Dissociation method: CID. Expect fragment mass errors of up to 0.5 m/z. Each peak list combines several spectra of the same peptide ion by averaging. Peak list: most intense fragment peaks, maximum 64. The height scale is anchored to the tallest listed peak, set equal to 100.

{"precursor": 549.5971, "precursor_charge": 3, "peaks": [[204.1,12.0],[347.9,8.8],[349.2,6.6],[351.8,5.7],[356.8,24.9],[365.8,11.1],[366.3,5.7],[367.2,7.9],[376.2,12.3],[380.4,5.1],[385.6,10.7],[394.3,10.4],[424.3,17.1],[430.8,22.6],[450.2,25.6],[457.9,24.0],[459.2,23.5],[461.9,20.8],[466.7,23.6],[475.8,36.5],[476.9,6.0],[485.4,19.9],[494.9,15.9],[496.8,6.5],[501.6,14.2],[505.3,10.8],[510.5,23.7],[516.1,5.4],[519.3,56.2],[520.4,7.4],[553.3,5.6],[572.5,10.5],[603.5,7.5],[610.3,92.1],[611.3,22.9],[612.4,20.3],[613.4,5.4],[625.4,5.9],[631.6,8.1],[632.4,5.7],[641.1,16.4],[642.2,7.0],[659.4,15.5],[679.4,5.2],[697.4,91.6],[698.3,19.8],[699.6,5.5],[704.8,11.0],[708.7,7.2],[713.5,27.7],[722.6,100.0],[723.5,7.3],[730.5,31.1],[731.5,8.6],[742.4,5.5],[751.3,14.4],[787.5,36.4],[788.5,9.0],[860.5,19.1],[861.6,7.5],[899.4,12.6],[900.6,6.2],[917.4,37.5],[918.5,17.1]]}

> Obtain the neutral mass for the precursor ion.
Taking the proton mass 1.00728 off the m/z and then multiplying by 3 gives 1645.769 Da.

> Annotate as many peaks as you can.
204.1	y2+
367.2	y3+
424.3	y4+
553.3	y5+
610.3	y6+
697.4	y7+
860.5	y8+
430.8	y8++
917.4	y9+
459.2	y9++
494.9	y10++
631.6	y13++
485.4	b5+
572.5	b6+
659.4	b7+
730.5	b8+
365.8	b8++
787.5	b9+
394.3	b9++
475.8	b10++
519.3	b11++
641.1	b14++
722.6	b15++
679.4	y7-H2O+
356.8	b8-H2O++
603.5	b13-H2O++
611.3	y6+ isotope
698.3	y7+ isotope
731.5	b8+ isotope
788.5	b9+ isotope
861.6	y8+ isotope
918.5	y9+ isotope

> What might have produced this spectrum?
TRGAVSSAGYSGEGYGK [99%]

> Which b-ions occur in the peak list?
b5, b6, b7, b8, b9, b10, b11, b14 and b15.

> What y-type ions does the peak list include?
y2, y3, y4, y5, y6, y7, y8, y9, y10 and y13.

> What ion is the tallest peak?
The peak at m/z 722.6 is the ion b15++, which here means the first 15 residues (TRGAVSSAGYSGEGY), charge 2+.